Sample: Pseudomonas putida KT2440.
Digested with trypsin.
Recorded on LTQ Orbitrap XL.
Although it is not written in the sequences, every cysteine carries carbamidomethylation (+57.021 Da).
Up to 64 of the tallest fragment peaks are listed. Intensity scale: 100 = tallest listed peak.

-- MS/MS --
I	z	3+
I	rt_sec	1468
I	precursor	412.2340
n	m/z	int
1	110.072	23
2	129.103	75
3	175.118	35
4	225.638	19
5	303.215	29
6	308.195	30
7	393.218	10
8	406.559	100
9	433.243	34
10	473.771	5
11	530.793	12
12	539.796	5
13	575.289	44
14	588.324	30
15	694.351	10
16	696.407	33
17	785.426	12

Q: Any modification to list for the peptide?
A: No, nothing to report.

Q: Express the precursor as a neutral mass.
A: Taking the proton mass 1.00728 off the m/z and then multiplying by 3 gives 1233.680 Da.

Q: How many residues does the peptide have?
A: Residues: 10.

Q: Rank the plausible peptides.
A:
1. RRHPLTNANR (confidence 99%)

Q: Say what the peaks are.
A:
110.072  imm(H)
175.118  y1+
225.638  b3++
393.218  y7++
406.559  p-NH3+++
433.243  b3-NH3+
473.771  b8++
530.793  b9++
539.796  y9++
575.289  y5+
785.426  y7+